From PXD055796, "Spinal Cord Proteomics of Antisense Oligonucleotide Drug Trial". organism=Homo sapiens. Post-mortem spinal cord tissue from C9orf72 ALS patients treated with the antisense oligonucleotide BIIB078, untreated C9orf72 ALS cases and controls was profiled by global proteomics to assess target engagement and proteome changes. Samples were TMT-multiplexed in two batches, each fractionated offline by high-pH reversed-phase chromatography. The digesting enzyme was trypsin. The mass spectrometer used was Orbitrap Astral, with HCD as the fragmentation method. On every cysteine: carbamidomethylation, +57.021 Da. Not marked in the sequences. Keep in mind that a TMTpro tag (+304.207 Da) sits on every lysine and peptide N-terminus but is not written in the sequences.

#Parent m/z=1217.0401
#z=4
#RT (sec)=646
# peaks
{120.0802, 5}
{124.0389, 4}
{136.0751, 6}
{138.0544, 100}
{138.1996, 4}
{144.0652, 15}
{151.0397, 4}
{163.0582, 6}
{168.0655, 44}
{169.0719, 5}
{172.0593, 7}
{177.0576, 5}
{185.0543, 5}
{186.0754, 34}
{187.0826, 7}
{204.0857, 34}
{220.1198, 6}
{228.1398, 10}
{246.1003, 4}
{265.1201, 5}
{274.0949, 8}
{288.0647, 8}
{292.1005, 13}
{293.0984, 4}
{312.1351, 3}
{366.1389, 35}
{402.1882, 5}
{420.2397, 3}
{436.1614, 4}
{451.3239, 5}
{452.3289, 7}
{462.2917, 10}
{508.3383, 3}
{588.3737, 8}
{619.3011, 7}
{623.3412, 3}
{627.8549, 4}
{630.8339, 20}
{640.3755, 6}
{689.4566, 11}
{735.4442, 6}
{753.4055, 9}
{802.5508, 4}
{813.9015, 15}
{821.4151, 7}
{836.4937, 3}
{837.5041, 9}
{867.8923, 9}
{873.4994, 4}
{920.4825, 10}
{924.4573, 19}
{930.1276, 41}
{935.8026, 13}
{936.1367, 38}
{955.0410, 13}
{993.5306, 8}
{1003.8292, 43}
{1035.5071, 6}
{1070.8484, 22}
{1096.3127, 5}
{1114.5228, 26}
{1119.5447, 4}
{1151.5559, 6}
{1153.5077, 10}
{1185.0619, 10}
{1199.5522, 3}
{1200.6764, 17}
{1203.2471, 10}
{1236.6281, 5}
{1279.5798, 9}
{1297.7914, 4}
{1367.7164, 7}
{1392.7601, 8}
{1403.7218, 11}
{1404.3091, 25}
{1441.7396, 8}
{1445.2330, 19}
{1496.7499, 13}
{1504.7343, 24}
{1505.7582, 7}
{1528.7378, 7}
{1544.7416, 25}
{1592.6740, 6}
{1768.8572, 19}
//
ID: DQCIVDDITYNVNDTFHK, glycosylated (about 2060 Da of glycan, composition uncertain)
Certainty: very likely
Alternatives: -
Assignments: 451.3239 [y1 +K] | 588.3737 [y2 +H] | 735.4442 [y3 +F] | 836.4937 [y4 +T] | 1441.7396 [y9] | 420.2397 [b1 +D] | 821.4151 [b4 +QCI] | 920.4825 [b5 +V] | 1035.5071 [b6 +D] | 630.8339 [y8-H2O^2] | 1185.0619 [y17-NH3^2] | 138.0544 [HexNAc fragment oxonium] | 144.0652 [HexNAc fragment oxonium] | 168.0655 [HexNAc-2H2O oxonium] | 186.0754 [HexNAc-H2O oxonium] | 204.0857 [HexNAc oxonium] | 274.0949 [NeuAc-H2O oxonium] | 292.1005 [NeuAc oxonium] | 366.1389 [HexHexNAc oxonium] | 935.8026 [Y0^3] | 1504.7343 [Y1^2] | 265.1201 [int(TY)] | 120.0802 [immonium F] | 136.0751 [immonium Y] | 936.1367 [Y0^3 13C]